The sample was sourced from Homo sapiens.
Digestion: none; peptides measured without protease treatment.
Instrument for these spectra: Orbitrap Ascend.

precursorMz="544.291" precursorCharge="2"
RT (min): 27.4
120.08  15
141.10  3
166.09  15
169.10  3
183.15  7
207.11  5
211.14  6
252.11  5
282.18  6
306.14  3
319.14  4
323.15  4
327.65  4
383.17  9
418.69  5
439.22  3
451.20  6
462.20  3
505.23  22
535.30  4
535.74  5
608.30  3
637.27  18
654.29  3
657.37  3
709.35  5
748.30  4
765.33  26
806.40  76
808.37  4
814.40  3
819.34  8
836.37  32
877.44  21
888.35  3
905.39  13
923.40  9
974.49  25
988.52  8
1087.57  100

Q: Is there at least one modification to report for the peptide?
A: No, there is none to report.

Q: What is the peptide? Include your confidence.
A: LPAPTSTSTGR - almost certain

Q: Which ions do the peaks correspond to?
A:
608.30 → y6+
709.35 → y7+
806.40 → y8+
877.44 → y9+
439.22 → y9++
974.49 → y10+
211.14 → b2+
282.18 → b3+
183.15 → a2+
1087.57 → parent+
Another precursor seems to contribute: NHAQGEQASF, 2+, precursor 544.74. Ions: y1+ 166.09, b2+ 252.11, b3+ 323.15, b4+ 451.20, b6+ 637.27, b7+ 765.33, b8+ 836.37, b9+ 923.40